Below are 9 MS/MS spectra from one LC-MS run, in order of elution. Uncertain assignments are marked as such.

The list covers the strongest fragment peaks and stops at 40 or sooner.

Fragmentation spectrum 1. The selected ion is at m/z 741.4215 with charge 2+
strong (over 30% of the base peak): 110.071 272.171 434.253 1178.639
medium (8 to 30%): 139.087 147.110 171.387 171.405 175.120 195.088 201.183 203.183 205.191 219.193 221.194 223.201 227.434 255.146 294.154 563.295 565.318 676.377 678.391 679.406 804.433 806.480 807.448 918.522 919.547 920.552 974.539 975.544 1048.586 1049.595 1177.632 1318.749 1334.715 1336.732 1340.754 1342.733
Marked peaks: H immonium (110.07), y2 (272.17), b1 (434.25), b2 (563.30), y1 (175.12), b4 (804.43), y2-NH3 (255.15), y5 (565.32), b6 isotope (975.54), y9 (1048.59), y8 isotope (920.55), y8 (919.55), b6 (974.54), internal GH (195.09), b3 (676.38), internal GHV (294.15), y6 (678.39)
Interpretation: [iTRAQ8plex]-EEIQIGHVPR
Match confidence: high, 99%
Elemental formula: C58[13C]7H108N19[15N]O19
Monoisotopic mass: 1480.8305 Da
Precursor error: -1.4 ppm
Explained intensity: 47%
From protein: Fibronectin (FN1, A0A8C2PDG4)
Observed mass: 1480.828 Da

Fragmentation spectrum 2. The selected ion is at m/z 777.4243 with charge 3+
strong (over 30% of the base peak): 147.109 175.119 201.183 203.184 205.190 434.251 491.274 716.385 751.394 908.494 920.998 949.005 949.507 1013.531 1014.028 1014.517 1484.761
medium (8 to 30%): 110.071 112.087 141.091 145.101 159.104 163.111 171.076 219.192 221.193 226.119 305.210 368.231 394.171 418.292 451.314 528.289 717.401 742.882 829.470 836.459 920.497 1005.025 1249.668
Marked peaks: no assignments
Interpretation: unidentified
Observed mass: 2329.251 Da

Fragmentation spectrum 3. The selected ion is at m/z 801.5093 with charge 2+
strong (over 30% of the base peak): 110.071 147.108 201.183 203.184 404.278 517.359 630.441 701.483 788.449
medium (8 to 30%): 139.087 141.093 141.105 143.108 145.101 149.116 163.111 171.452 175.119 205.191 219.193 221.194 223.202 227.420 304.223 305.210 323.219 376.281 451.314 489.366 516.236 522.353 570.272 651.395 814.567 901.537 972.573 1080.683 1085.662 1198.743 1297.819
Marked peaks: b1 (404.28), b4 (701.48), b2 (517.36), H immonium (110.07), b3 (630.44), y4 (788.45), y1 (451.31), y2 (522.35), b5 (814.57), y3 (651.40), whole tag (305.21), a1 (376.28), y6 (972.57), y8 (1198.74), b7 (1080.68), y7 (1085.66), y5 (901.54), a2 (489.37)
Interpretation: [iTRAQ8plex]-VLIALHEAK[iTRAQ8plex]
Match confidence: high, 99%
Elemental formula: C60[13C]14H128N18[15N]2O18
Monoisotopic mass: 1601.0126 Da
Precursor error: -5.3 ppm
Explained intensity: 58%
Observed mass: 1601.004 Da

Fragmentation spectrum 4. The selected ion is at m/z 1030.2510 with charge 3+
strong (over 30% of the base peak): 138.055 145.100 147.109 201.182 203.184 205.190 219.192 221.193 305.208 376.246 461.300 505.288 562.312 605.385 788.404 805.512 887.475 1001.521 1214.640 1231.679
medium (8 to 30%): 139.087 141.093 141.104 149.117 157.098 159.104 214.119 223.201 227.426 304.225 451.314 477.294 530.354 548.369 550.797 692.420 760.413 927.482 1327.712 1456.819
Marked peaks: b1 (376.25), b5 (788.40), b2 (505.29), b7 (1001.52), y9 (1231.68), b6 (887.48), b3 (562.31), b9 (1214.64), y5 (805.51), y3 (605.39), y2 (548.37), y4 (692.42), b10 (1327.71), a2 (477.29), internal VN (214.12), a5 (760.41), y1 (451.31)
Interpretation: [iTRAQ8plex]-AEGPEVNVNLPK[iTRAQ8plex]PDVDLSGPK[iTRAQ8plex] as its M+1 isotope
Match confidence: high, 99%
Elemental formula: C116[13C]21H227N34[15N]3O42
Monoisotopic mass: 3086.7380 Da
Explained intensity: 48%
Observed mass: 3087.731 Da (M+1 peak)

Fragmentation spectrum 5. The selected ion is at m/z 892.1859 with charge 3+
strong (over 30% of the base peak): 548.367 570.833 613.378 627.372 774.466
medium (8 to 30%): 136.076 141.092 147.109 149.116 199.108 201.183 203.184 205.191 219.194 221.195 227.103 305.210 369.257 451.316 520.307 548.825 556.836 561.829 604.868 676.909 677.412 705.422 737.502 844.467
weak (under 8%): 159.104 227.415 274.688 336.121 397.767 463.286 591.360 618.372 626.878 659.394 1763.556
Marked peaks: y2 (548.37), b6^2+ (627.37), b5^2+ (570.83), y4 (774.47), b10^2+ (844.47), b4^2+ (520.31), y3 (677.41), b7^2+ (676.91), b5-H2O^2+ (561.83), b8^2+ (705.42), y1 (451.32), internal PE-CO (199.11), internal PE (227.10), whole tag (305.21), Y immonium (136.08), b1 (737.50), b1^2+ (369.26), b6-H2O^2+ (618.37), y2^2+ (274.69), y3-H2O (659.39), b3^2+ (463.29), b2^2+ (397.77)
Interpretation: [iTRAQ8plex]-K[iTRAQ8plex]GMNTLVGYDLVPEPK[iTRAQ8plex] as its M+1 isotope
Match confidence: high, 99%
Elemental formula: C100[13C]21H201N28[15N]3O33S
Monoisotopic mass: 2672.5339 Da
Explained intensity: 67%
Observed mass: 2673.536 Da (M+1 peak)

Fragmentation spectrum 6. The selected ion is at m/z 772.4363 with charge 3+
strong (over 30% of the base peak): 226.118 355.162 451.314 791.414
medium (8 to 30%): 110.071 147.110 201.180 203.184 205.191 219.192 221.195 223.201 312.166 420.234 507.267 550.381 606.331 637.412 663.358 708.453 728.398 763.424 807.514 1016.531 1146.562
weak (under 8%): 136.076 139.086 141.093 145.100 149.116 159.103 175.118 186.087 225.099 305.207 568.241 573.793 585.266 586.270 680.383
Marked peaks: b5 (791.41), internal QP (226.12), y1 (451.31), b1 (420.23), b3 (606.33), y3 (637.41), b2 (507.27), y4 (708.45), b4 (663.36), y5 (807.51), y2 (550.38), b7 (1016.53), whole tag (305.21), internal GQ (186.09)
Interpretation: [iTRAQ8plex]-DSVGQPQEFTLVASVK[iTRAQ8plex] as its M+2 isotope
Match confidence: high, 99%
Elemental formula: C89[13C]14H169N25[15N]2O32
Monoisotopic mass: 2312.2837 Da
Explained intensity: 53%
From protein: Apolipoprotein B (APOB, A0A452EWI1)
Observed mass: 2314.287 Da (M+2 peak)

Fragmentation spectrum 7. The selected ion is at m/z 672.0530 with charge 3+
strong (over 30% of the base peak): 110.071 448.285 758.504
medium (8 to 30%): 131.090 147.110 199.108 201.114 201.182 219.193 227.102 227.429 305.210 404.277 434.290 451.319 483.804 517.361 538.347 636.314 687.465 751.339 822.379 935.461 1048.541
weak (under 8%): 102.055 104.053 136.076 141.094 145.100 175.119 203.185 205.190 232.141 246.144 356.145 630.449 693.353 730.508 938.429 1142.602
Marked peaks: H immonium (110.07), b5 (758.50), b6^2+ (448.29), y6 (636.31), b1 (404.28), b4 (687.47), y8 (822.38), y7 (751.34), b2 (517.36), b7^2+ (483.80), y9 (935.46), y10 (1048.54), whole tag (305.21), y1 (175.12), b3 (630.45), a5 (730.51), M immonium (104.05)
Interpretation: [iTRAQ8plex]-VLLGAHALLAN[Deamidated]GSVMSR
Match confidence: high, 99%
Elemental formula: C81[13C]7H152N25[15N]O25S
Monoisotopic mass: 2013.1348 Da
Precursor error: +1.2 ppm
Explained intensity: 64%
From protein: Translation initiation factor eIF2B subunit delta (EIF2B4, A0A8C2P2C5)
Observed mass: 2013.137 Da

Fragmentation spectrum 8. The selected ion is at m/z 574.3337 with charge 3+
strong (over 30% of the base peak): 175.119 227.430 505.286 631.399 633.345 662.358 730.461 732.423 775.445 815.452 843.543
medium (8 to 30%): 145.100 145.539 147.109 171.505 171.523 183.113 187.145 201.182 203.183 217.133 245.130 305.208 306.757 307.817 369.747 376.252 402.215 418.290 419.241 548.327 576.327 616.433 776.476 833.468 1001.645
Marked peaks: b4 (633.35), y1 (175.12), y7 (775.45), y6 (662.36), b2 (505.29), b5 (732.42), b6-H2O (815.45), b6 (833.47), b3 (576.33), b1 (376.25), a3 (548.33)
Interpretation: [iTRAQ8plex]-AEAGVTLISPFVGR
Match confidence: high, 99%
Elemental formula: C71[13C]7H129N20[15N]O22
Monoisotopic mass: 1719.9826 Da
Precursor error: -1.9 ppm
Explained intensity: 39%
Observed mass: 1719.979 Da

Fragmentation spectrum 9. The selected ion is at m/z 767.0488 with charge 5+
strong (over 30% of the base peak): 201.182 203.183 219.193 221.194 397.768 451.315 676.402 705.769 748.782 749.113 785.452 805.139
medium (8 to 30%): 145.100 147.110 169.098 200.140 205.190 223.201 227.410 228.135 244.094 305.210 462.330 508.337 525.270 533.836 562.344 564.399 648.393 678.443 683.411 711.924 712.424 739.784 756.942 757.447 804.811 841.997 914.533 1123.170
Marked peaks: b11^3+ isotope (749.11), y1 (451.32), b11^3+ (748.78), b10^3+ (705.77), b6^2+ (676.40), b8^2+ (785.45), b13^3+ isotope (805.14), y3 (678.44), b7^2+ isotope (712.42), b7^2+ (711.92), y2 (564.40), b13^3+ (804.81), b9^2+ (842.00), b4^2+ (533.84), whole tag (305.21)
Interpretation: [iTRAQ8plex]-K[iTRAQ8plex]ISELD[Carbamidomethyl]AFLK[iTRAQ8plex]EPALNEANLSNLK[iTRAQ8plex]
Match confidence: low, 45%
Also possible: [iTRAQ8plex]-K[iTRAQ8plex]ISE[Carbamidomethyl]LDAFLK[iTRAQ8plex]EPALNEANLSNLK[iTRAQ8plex] (very low, 25%); another sequence or form (very low, 30%)
The peaks do not settle the modification site.
Observed mass: 3830.208 Da

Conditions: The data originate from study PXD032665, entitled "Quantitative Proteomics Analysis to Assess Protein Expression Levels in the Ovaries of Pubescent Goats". Taxonomy: Capra hircus. Sample details: strain: Anhui white goat; material: ovary; itraq mix: prepubertal and pubertal ovaries. The digestion used trypsin. Instrument = Q Exactive HF.